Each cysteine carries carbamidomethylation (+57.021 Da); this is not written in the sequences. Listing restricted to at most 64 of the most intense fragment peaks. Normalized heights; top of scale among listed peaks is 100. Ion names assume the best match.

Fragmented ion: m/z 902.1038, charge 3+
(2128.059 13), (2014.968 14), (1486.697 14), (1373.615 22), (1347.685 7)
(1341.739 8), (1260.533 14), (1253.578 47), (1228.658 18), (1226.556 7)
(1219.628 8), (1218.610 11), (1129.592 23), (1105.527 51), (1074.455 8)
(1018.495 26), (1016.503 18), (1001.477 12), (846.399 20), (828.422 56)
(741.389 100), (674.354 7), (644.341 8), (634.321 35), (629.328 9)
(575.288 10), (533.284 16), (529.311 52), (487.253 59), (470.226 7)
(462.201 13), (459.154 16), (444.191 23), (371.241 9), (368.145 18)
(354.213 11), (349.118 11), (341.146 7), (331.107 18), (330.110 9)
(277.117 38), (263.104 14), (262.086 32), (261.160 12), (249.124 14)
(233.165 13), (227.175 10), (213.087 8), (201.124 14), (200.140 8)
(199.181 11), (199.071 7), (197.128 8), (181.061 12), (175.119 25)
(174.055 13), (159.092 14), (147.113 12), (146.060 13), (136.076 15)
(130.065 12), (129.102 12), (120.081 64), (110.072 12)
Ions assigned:
110.072,immonium H
120.081,immonium F
159.092,immonium W
175.119,y1
197.128,internal PV
199.181,internal LL-CO
201.124,internal LS
213.087,internal PD
227.175,internal LL
263.104,b2
354.213,y3-NH3
371.241,y3
462.201,internal SW[Trp->Kynurenin]SP
529.311,y5
644.341,y6
741.389,y7
828.422,y8
1001.477,y9-NH3
1018.495,y9
1074.455,b10
1105.527,y10
1218.610,y11
1260.533,b11
1373.615,b12
1486.697,b13
Interpretation: FDSTNSVGHEWLLLSW[Trp->Kynurenin]SPDSAPVR (probable, 90%)
Formula: C121H178N32O39 | Calculated mass: 2703.2929 Da | Precursor error: -1.2 ppm | Intensity explained: 48% | Neutral mass: 2703.290 Da

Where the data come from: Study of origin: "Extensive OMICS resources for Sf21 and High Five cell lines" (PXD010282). Species in the dataset: Spodoptera frugiperda and Trichoplusia ni. Protease for the digest: trypsin. Fragment m/z values are singly charged equivalents where a charge could be assigned, and as recorded otherwise.